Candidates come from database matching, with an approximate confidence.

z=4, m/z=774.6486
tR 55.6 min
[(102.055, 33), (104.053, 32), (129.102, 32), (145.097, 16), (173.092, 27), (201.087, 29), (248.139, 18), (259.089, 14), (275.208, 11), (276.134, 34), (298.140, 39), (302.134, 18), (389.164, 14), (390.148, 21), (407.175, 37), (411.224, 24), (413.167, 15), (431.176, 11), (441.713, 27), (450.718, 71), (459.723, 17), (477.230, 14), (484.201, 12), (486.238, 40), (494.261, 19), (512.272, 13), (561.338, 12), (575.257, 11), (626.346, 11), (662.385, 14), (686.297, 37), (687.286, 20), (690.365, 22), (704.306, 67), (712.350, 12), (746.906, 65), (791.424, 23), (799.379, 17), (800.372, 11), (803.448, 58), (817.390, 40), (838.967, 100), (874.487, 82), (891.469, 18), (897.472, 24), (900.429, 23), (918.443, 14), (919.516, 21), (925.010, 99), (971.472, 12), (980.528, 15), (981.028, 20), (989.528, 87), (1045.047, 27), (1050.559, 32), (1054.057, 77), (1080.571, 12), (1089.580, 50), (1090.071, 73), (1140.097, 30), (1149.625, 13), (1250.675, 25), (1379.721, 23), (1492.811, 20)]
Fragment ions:
  275.21 y2+ +KK
  145.10 y4+++ +SA
  561.34 y6+ +GA
  662.39 y7+ +T
  791.42 y8+ +E
  919.52 y9+ +K
  1050.56 y10+ +M
  1149.63 y11+ +V
  1250.68 y12+ +T
  1379.72 y13+ +E
  690.37 y13++
  1492.81 y14+ +L
  746.91 y14++
  803.45 y15++ +I
  838.97 y16++ +A
  874.49 y17++ +A
  925.01 y18++ +T
  989.53 y19++ +E
  1054.06 y20++ +E
  1089.58 y21++ +A
  1140.10 y22++ +T
  276.13 b2+ +QF
  407.18 b3+ +M
  575.26 b5+ +PA
  704.31 b6+ +E
  817.39 b7+ +L
  918.44 b8+ +T
  129.10 y1-H2O+
  980.53 y19-H2O++
  981.03 y19-NH3++
  1045.05 y20-H2O++
  1080.57 y21-H2O++
  389.16 b3-H2O+
  390.15 b3-NH3+
  686.30 b6-H2O+
  687.29 b6-NH3+
  799.38 b7-H2O+
  800.37 b7-NH3+
  900.43 b8-H2O+
  971.47 b9-H2O+
  248.14 a2+
  173.09 int. TA
  201.09 int. AE
  298.14 int. PAE
  302.13 int. TAE
  411.22 int. PAEL
  431.18 int. TAEE
  512.27 int. PAELT
  102.06 immonium E
  104.05 immonium M
Proposed peptide: QFMPAELTAEETAAILETVMKETGASAKK
Match confidence: near certain, 99%
Modified residues: none | Molecular formula: C134H223N33O46S2 | Calculated mass: 3094.5566 Da | Intensity explained: 81% | Bond coverage: 23 of 28 | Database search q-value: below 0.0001 | Precursor neutral mass: 3094.565 Da | Residues whose order the peaks leave open: Q1-F2, P4-A5, G24-A25, S26-A27

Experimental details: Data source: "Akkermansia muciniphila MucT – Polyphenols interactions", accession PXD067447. The sample under study is from Akkermansia muciniphila ATCC BAA-835. Recorded for this sample: strain: MucT (ATCC BAA-835); material: cells; medium: basal medium; treatment: vehicle control; time: 12 h. The proteins had been digested by trypsin. Instrument: Orbitrap Exploris 480, HCD.